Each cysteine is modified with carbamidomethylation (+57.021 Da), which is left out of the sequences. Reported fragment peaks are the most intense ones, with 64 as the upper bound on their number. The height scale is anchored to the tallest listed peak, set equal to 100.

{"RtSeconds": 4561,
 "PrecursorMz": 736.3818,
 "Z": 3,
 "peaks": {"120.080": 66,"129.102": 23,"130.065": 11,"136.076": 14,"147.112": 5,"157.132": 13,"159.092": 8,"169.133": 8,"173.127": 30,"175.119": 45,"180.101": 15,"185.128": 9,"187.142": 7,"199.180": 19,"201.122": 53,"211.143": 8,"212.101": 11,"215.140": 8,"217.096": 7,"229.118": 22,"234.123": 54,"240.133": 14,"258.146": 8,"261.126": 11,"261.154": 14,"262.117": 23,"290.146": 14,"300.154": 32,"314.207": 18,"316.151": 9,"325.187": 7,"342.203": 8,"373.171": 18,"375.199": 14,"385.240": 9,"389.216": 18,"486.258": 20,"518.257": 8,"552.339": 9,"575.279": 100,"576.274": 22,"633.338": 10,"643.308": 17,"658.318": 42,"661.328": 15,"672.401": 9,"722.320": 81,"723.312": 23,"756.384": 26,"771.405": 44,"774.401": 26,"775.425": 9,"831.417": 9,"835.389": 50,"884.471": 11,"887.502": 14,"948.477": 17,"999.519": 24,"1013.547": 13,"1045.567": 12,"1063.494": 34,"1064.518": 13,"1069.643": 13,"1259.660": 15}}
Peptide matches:
#1 LADIM(ox)TILGSIDIIM(ox)GEVDR (high)
Modified residues: oxidation on M5 and oxidation on M15 | Theoretical neutral mass: 2206.1225 Da | Share of listed intensity explained: 61% | Backbone bonds with an ion: 14 of 19 | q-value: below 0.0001 | Source protein: NAD(P)H-quinone oxidoreductase subunit H, chloroplastic (ndhH, P56753) | Position in protein: 374-393
Peak identities: 157.132 -> a2 | 173.127 -> int SI-CO | 175.119 -> y1 | 185.128 -> b2 | 187.142 -> int TI-CO | 201.122 -> int SI | 215.140 -> int TI | 229.118 -> int DI | 240.133 -> int LGS-H2O | 258.146 -> int LGS | 261.126 -> int IM(ox) | 290.146 -> y2 | 300.154 -> b3 | 316.151 -> int SID | 342.203 -> int IDI | 373.171 -> int GSID | 389.216 -> y3 | 518.257 -> y4 | 575.279 -> y5 | 643.308 -> b6-H2O | 658.318 -> y6-CH4SO | 661.328 -> b6 | 722.320 -> y6 | 756.384 -> b7-H2O | 771.405 -> y7-CH4SO | 774.401 -> b7 | 835.389 -> y7 | 887.502 -> b8 | 948.477 -> y8 | 1013.547 -> b10-H2O | 1063.494 -> y9 | 1259.660 -> b12

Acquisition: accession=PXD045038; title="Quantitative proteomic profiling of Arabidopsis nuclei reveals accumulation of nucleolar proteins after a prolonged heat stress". Sample organism: Arabidopsis thaliana. The sample: strain: Col-0; material: seedling nuclei; time: 15-day-old seedlings; medium: MS medium with 1% sucrose; extract: nuclear protein extract. Proteolysis was carried out with trypsin. Data acquired on Q Exactive Plus.